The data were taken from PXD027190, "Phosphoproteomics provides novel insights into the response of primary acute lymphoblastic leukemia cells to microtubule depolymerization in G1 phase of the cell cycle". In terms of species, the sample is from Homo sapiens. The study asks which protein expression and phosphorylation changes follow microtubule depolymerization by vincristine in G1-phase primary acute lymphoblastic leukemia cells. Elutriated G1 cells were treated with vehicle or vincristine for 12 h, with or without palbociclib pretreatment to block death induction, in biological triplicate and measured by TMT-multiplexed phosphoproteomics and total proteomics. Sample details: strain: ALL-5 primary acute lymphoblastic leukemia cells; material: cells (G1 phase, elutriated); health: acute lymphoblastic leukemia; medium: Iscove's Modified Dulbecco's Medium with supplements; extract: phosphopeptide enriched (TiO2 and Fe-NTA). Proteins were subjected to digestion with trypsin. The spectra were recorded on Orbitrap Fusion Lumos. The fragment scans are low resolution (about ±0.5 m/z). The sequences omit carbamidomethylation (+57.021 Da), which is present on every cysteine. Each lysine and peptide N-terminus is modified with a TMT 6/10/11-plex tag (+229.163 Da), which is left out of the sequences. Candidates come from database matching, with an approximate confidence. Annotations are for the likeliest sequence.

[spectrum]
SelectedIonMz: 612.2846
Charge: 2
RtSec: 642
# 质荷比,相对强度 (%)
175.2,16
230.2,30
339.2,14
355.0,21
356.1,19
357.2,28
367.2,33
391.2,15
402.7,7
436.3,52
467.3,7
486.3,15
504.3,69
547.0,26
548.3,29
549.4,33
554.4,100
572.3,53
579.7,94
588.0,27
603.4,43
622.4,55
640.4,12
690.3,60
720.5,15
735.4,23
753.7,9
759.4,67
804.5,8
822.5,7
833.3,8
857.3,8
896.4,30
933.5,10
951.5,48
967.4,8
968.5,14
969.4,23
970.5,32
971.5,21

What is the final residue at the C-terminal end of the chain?
It is arginine (R).

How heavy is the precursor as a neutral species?
Evaluating 2 × (m/z − 1.00728) gives 1222.555 Da.

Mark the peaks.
{"y1": 175.2, "y3": 391.2, "y4": 504.3, "y6": 690.3, "y7": 857.3, "b1": 367.2, "b4": 720.5, "b5": 833.3, "y4-H2O": 486.3, "y7-H3PO4": 759.4, "b2-H3PO4": 436.3, "b4-H3PO4": 622.4, "b5-H3PO4": 735.4, "b6-H3PO4": 822.5, "b7-H3PO4": 951.5, "a1": 339.2, "precursor-H2O^2+": 603.4}

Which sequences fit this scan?
HS(+79.97)GEISER (99%)

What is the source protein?
B-cell scaffold protein with ankyrin repeats (BANK1, Q8NDB2), residues 174 to 181.

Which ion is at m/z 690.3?
m/z 690.3, ion y6, the last 6 residues (GEISER), charge 1+.

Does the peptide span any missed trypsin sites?
None were missed.